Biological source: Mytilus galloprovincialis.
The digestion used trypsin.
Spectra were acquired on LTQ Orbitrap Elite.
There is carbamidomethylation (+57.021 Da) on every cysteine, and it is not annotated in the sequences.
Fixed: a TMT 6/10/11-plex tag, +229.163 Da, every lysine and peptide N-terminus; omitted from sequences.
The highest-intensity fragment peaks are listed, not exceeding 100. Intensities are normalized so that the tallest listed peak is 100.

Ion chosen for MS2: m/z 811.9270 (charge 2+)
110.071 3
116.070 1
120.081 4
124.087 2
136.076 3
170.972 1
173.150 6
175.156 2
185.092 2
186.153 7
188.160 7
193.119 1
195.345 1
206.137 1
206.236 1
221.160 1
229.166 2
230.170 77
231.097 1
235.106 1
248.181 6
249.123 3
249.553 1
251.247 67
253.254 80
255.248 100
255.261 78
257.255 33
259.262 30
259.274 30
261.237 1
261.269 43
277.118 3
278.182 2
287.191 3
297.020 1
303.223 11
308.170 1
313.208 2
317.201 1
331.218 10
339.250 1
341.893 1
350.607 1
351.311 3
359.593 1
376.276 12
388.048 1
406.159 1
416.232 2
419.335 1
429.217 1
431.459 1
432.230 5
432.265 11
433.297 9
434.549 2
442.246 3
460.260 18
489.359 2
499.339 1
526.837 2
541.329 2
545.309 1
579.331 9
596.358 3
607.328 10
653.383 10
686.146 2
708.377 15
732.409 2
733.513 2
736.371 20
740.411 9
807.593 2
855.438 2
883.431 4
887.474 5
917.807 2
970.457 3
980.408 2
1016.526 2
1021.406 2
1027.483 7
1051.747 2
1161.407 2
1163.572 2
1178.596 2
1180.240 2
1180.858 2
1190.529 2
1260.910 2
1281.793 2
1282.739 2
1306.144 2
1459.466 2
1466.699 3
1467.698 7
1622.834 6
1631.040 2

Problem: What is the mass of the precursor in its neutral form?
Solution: In daltons, 1621.839, from (m/z − 1.00728) × 2.

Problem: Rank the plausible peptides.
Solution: TEFEFSGYGK (prob. 0.99)

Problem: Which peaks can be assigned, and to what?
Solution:
| m/z | ion |
|---|---|
| 230.170 | cleaved tag |
| 736.371 | b4 |
| 460.260 | b2 |
| 708.377 | a4 |
| 376.276 | y1 |
| 303.223 | a1 |
| 432.265 | a2 |
| 653.383 | y4 |
| 607.328 | b3 |
| 331.218 | b1 |
| 433.297 | y2 |
| 740.411 | y5 |
| 579.331 | a3 |
| 1027.483 | b7 |
| 1622.834 | p |
| 887.474 | y6 |
| 120.081 | imm. F |
| 883.431 | b5 |
| 970.457 | b6 |
| 596.358 | y3 |
| 442.246 | b2-H2O |
| 136.076 | imm. Y |
| 855.438 | a5 |
| 1016.526 | y7 |

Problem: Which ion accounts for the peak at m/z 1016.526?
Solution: The identity of the m/z 1016.526 peak is y7: the last 7 residues (EFSGYGK), charge 1+.

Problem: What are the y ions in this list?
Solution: y1, y2, y3, y4, y5, y6 and y7.

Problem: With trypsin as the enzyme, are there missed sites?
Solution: Zero.